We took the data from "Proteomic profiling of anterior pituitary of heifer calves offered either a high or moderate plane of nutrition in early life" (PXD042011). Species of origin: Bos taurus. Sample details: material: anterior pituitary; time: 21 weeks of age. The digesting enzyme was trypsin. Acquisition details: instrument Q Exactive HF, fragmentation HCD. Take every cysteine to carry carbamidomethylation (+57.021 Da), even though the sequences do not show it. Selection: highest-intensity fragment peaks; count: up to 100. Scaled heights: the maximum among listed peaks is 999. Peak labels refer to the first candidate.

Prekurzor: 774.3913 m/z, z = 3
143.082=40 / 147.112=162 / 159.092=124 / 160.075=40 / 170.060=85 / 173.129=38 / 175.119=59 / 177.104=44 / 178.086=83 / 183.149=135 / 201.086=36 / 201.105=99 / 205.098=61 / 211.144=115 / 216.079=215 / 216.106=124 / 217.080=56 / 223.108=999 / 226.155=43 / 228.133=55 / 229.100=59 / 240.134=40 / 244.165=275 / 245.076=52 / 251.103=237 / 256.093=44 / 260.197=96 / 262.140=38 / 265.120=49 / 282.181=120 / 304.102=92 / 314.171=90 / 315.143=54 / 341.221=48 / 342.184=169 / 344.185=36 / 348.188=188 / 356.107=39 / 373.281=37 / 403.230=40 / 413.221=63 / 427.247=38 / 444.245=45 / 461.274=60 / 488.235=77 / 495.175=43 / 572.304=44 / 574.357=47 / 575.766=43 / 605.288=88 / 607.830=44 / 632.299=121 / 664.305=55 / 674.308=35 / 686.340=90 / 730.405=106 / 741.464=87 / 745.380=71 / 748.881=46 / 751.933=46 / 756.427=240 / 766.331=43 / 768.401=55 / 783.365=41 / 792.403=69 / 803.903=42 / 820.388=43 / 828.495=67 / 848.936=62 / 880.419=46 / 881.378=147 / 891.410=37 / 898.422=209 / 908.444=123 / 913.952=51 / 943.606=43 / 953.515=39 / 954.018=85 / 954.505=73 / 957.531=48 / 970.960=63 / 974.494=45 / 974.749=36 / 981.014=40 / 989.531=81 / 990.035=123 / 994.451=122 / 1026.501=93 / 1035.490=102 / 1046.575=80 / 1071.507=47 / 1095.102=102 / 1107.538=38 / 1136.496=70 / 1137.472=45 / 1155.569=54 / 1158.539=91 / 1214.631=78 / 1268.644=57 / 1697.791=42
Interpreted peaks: 147.112 y1, 262.140 y2, 766.331 y6, 881.378 y7, 994.451 y8, 1107.538 y9, 741.464 b7, 828.495 b8, 957.531 b9, 1214.631 b11, 607.830 b11²⁺, 674.308 y11-NH3²⁺, 768.401 precursor-H2O³⁺
Peptide candidates:
1) RGTLLSLSEQELLDCDKTDK (fairly high, 90%)
Modifications: only the fixed ones | Elemental formula: C96H165N27O37S | Calculated monoisotopic mass: 2320.1580 Da | Precursor error: -2.6 ppm | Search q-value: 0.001 | Source protein: Cathepsin F (CTSF, Q0VCU3) | Location: 288-307 | Order not shown by the fragments: R1-L7, Q10-E11, C15-T18